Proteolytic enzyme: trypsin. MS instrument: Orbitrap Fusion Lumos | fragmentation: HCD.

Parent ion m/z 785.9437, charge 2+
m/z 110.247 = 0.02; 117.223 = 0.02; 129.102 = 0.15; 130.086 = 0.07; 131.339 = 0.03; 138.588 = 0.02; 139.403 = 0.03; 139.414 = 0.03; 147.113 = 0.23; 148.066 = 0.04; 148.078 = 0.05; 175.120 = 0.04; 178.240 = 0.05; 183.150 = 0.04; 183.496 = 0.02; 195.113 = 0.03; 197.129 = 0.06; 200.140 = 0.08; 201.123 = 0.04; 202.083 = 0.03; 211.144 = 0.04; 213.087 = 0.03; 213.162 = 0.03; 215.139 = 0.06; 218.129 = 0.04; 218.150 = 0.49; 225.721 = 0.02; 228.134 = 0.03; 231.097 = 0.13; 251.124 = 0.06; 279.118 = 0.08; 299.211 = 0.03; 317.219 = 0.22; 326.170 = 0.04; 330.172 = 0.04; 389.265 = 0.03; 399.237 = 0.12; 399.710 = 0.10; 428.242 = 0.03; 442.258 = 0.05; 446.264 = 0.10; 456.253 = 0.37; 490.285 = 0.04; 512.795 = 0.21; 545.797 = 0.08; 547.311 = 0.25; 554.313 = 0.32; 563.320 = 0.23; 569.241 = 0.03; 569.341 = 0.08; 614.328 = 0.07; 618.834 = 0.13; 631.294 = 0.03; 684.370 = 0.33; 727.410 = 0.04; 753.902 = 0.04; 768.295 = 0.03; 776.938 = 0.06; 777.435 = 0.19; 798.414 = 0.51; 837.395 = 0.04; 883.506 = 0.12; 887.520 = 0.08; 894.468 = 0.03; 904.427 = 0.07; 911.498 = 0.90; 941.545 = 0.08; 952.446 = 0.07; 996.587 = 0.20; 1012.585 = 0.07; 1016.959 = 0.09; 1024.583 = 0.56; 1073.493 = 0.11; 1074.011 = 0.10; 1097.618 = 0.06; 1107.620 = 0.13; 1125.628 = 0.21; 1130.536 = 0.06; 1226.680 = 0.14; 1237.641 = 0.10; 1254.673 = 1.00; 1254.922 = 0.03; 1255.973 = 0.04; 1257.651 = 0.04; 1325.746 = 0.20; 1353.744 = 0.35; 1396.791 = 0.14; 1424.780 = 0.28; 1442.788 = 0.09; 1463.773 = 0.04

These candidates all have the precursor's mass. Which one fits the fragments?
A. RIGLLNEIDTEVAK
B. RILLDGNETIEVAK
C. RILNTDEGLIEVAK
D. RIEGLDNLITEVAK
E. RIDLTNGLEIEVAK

Pick D, RIEGLDNLITEVAK. The b and y ions that match come to 12 for A, 11 for B, 9 for C, 19 for D and 11 for E.

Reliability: high
Marked peaks:
| m/z | ion |
|---|---|
| 129.102 | y1-H2O |
| 130.086 | y1-NH3 |
| 147.113 | y1 |
| 197.129 | int. IT-H2O |
| 200.140 | y2-H2O |
| 201.123 | y2-NH3 |
| 213.087 | int. TE-H2O |
| 215.139 | int. IT |
| 218.150 | y2 |
| 228.134 | int. NL |
| 231.097 | int. TE |
| 299.211 | y3-H2O |
| 317.219 | y3 |
| 399.237 | b3 |
| 399.710 | b7^2+ |
| 446.264 | y4 |
| 512.795 | b9^2+ |
| 547.311 | y5 |
| 554.313 | b10-H2O^2+ |
| 563.320 | b10^2+ |
| 569.341 | b5 |
| 618.834 | b11-H2O^2+ |
| 684.370 | b6 |
| 776.938 | precursor-H2O^2+ |
| 777.435 | precursor-NH3^2+ |
| 798.414 | b7 |
| 883.506 | a8 |
| 887.520 | y8 |
| 894.468 | b8-NH3 |
| 911.498 | b8 |
| 996.587 | a9 |
| 1024.583 | b9 |
| 1097.618 | y10-H2O |
| 1107.620 | b10-H2O |
| 1125.628 | b10 |
| 1226.680 | a11 |
| 1237.641 | b11-NH3 |
| 1254.673 | b11 |
| 1325.746 | a12 |
| 1353.744 | b12 |
| 1396.791 | a13 |
| 1424.780 | b13 |